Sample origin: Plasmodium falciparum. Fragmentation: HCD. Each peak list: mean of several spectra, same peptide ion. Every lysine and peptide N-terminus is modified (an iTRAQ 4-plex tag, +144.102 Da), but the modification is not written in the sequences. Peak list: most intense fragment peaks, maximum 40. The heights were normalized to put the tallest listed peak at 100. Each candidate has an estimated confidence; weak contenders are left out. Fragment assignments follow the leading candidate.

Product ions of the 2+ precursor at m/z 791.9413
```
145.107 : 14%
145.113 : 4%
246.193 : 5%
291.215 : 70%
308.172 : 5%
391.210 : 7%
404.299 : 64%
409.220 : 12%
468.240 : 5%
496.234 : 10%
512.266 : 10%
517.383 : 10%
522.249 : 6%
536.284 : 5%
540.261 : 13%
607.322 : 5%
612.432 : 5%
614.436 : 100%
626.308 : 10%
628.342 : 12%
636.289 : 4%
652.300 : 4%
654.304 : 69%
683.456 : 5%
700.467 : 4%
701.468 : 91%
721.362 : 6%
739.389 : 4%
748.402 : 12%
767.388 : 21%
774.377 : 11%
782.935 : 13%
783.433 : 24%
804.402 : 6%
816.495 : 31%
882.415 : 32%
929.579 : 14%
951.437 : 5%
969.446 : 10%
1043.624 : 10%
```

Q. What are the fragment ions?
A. 291.215 y1 +K; 404.299 y2 +L; 517.383 y3 +L; 614.436 y4 +P; 701.468 y5 +S; 816.495 y6 +D; 929.579 y7 +L; 1043.624 y8 +N; 308.172 b1 +Y; 409.220 b2 +T; 540.261 b3 +M; 654.304 b4 +N; 767.388 b5 +L; 882.415 b6 +D; 969.446 b7 +S; 683.456 y5-18; 391.210 b2-18; 522.249 b3-18; 636.289 b4-18; 951.437 b7-18; 512.266 a3; 626.308 a4; 739.389 a5; 782.935 prec-18^2; 783.433 prec-17^2; 145.107 whole tag

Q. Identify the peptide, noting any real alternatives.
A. YTMNLDSPLLK
Reliability: confident

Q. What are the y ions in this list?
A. y1, y2, y3, y4, y5, y6, y7 and y8.

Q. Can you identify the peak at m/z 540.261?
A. At m/z 540.261 the ion is b3, which denotes the first 3 residues (YTM), charge 1+.

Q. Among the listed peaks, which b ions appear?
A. b1, b2, b3, b4, b5, b6 and b7.